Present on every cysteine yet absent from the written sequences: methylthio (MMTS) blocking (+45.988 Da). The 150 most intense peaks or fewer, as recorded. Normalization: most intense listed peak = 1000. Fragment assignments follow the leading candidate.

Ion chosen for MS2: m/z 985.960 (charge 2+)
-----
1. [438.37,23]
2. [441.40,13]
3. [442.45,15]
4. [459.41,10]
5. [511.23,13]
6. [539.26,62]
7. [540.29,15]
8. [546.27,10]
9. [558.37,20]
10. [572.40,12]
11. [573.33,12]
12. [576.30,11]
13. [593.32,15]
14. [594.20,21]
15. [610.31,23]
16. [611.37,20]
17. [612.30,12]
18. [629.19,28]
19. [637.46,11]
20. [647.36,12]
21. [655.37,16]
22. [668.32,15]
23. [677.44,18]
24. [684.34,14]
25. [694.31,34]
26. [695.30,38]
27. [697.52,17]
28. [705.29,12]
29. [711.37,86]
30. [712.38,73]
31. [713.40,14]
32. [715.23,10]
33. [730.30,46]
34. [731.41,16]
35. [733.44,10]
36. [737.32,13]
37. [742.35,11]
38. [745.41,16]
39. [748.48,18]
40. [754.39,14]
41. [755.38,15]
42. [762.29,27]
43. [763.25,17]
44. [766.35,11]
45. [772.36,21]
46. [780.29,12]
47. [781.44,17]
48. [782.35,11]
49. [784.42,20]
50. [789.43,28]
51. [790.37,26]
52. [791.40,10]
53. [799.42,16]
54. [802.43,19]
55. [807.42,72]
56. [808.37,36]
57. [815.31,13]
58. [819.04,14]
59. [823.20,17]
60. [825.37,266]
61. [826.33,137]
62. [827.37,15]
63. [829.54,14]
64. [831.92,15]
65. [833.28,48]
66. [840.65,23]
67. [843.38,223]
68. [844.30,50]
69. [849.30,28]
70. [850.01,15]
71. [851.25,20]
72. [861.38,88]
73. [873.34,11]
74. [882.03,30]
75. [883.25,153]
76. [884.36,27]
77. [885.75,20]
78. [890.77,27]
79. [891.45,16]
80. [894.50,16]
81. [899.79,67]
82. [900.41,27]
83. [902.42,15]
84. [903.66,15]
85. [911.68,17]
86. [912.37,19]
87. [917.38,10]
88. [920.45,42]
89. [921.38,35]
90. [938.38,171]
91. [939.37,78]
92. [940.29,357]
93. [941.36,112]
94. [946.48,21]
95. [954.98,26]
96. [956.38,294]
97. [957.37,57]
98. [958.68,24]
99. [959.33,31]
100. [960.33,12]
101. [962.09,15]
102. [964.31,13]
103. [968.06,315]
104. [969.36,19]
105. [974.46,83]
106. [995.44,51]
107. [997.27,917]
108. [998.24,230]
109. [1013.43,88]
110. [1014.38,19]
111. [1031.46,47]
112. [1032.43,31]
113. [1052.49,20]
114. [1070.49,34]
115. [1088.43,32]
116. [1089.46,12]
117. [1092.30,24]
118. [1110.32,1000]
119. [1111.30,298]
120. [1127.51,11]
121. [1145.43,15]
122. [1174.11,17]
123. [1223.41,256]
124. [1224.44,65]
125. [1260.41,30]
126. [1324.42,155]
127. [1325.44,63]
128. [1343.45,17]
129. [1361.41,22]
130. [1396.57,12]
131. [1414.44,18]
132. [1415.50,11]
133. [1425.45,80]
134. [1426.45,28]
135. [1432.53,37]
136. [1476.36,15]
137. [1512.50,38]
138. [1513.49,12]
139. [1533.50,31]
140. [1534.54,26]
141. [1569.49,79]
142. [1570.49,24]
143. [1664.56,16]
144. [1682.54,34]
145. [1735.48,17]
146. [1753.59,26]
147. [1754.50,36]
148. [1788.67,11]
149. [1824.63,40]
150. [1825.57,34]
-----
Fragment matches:
y5 539.26
y6 610.31
y7 711.37
y9 883.25
y10 940.29
y11 997.27
y12 1110.32
y13 1223.41
y14 1324.42
y15 1425.45
y16 1512.50
y17 1569.49
y18(2+) 849.30
y19(2+) 899.79
b9 861.38
b10 974.46
b11 1031.46
b12 1088.43
b14 1260.41
b15 1361.41
b16 1432.53
b17 1533.50
b18 1682.54
b19 1753.59
b20 1824.63
y7-NH3 694.31
y12-H2O 1092.30
b7-H2O 629.19
b8-H2O 730.30
b9-H2O 843.38
b10-H2O 956.38
b11-H2O 1013.43
b12-H2O 1070.49
a9 833.28
a10 946.48
y5 13C 540.29
b8-H2O 13C 731.41
y9 13C 884.36
y10 13C 941.36
y11 13C 998.24
b11 13C 1032.43
b12 13C 1089.46
y12 13C 1111.30
y13 13C 1224.44
y14 13C 1325.44
y15 13C 1426.45
y16 13C 1513.49
b17 13C 1534.54
y17 13C 1570.49
b20 13C 1825.57
First choice: ATTQGSTTIIGGGDTATCAAK
Estimated probability: 99%
Modifications: only the fixed ones | Cleavages seen: 18 of 20 | Taxon: Bemisia tabaci | Order not shown by the fragments: A1-T2, G13-D14

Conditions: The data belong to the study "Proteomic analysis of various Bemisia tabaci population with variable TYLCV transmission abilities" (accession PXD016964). Derived from Bemisia tabaci. Sample details: material: whole adult insects; medium: cotton seedlings. Peptides were generated by digestion with trypsin. The spectra were recorded on LTQ Orbitrap Velos. Expect fragment mass errors of up to 0.5 m/z.